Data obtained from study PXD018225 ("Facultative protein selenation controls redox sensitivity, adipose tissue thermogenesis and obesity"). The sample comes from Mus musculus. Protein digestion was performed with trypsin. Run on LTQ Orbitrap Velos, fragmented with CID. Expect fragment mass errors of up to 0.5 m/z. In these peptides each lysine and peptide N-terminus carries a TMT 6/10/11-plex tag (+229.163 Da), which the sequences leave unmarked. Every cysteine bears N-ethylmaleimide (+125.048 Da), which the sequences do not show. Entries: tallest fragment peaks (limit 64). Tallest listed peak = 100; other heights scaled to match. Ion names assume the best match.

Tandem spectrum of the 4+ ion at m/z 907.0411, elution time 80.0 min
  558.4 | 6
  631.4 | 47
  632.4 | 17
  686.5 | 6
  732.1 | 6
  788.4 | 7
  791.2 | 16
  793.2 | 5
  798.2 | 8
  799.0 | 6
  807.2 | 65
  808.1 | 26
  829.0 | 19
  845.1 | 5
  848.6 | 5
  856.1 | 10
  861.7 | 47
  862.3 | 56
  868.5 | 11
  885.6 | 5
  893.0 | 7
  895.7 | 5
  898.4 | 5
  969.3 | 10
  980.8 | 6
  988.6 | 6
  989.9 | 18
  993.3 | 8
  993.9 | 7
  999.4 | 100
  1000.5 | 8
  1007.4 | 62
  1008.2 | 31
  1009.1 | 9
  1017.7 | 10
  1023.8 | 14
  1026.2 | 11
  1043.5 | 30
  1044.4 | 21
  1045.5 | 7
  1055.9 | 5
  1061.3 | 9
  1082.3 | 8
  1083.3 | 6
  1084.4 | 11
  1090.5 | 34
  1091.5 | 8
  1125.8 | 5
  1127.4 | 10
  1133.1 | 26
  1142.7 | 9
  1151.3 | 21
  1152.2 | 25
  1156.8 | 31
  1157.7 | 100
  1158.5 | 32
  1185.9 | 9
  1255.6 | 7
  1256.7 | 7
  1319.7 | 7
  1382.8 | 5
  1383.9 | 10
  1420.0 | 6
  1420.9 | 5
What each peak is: 558.4 -> b3+, 631.4 -> y4+, 632.4 -> y4+ 13C, 686.5 -> b4+, 732.1 -> y9++, 807.2 -> b10++, 845.1 -> y11++, 861.7 -> y17+++, 893.0 -> y12-H2O++, 969.3 -> b13++, 988.6 -> y5+, 999.4 -> b20+++, 1007.4 -> y14++, 1043.5 -> b7+, 1044.4 -> b7+ 13C, 1061.3 -> y22+++, 1082.3 -> b15++, 1125.8 -> b16++, 1142.7 -> b8+, 1185.9 -> y15++, 1255.6 -> b9+, 1256.7 -> b9+ 13C
Proposed peptides:
1) QSIQQNDVLKPINLLSQQMKPGTK [0.99]
Mods: only the fixed ones | Monoisotopic mass: 3624.1208 Da | Error: +4.0 ppm | Matched intensity: 43% | Bond coverage: 12 of 23 | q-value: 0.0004 | From protein: DENN domain-containing protein 4C (Dennd4c, A6H8H2) | Location: 1814-1837 | Protein's organism: Mus musculus | Neutral mass: 3624.135 Da | Residues whose order the peaks leave open: Q1-S2, Q5-D7, P11-N13, Q17-M19, P21-K24